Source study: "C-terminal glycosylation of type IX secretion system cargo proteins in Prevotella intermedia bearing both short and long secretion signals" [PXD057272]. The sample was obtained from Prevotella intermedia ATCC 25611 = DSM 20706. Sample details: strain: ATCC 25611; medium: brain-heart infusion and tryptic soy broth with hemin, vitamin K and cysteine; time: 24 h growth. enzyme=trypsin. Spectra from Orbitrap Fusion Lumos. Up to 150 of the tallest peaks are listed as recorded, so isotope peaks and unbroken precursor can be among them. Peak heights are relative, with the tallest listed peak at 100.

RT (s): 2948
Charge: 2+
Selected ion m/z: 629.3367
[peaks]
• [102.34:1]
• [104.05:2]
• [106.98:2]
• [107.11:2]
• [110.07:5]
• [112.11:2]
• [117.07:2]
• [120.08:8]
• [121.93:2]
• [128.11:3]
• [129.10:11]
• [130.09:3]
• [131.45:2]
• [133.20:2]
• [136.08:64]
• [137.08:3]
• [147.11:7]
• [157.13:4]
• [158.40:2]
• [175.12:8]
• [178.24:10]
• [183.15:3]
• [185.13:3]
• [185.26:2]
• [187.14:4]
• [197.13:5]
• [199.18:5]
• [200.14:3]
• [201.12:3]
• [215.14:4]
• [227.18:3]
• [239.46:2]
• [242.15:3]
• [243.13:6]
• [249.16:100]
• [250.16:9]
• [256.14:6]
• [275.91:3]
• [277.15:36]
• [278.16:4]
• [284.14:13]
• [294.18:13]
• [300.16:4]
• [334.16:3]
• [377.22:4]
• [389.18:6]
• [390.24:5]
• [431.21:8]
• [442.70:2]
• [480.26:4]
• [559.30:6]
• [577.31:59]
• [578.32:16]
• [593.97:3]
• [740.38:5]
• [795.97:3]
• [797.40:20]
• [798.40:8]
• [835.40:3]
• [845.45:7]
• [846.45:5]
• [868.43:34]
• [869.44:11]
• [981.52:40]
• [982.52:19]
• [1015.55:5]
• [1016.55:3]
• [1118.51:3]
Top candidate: YILAGYPWFK, 0.99
PTMs: none; Chemical formula: C66H88N12O13; Precursor mass error: -0.4 ppm; Bonds covered: 8 of 9; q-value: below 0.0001; Residues the ladder does not order: Y1-I2
Assignments: a2 249.16; imm(Y) 136.08; y4 577.31; y8 981.52; b2 277.15; y7 868.43; y6 797.40; y8 iso1 982.52; y4 iso1 578.32; internal PW 284.14; y2 294.18; y7 iso1 869.44; y1-18 129.10; a2 iso1 250.16; internal PWF 431.21; y6 iso1 798.40; imm(F) 120.08; y1 147.11; internal PW-28 256.14; internal AGYP 389.18; y4-18 559.30; y5 740.38; b3 390.24; internal IL-28 199.18; y3 480.26; b2 iso1 278.16; internal LA-28 157.13; imm(Y) iso1 137.08; y1-17 130.09; internal LAG 242.15; internal WF 334.16; internal IL 227.18; internal LA 185.13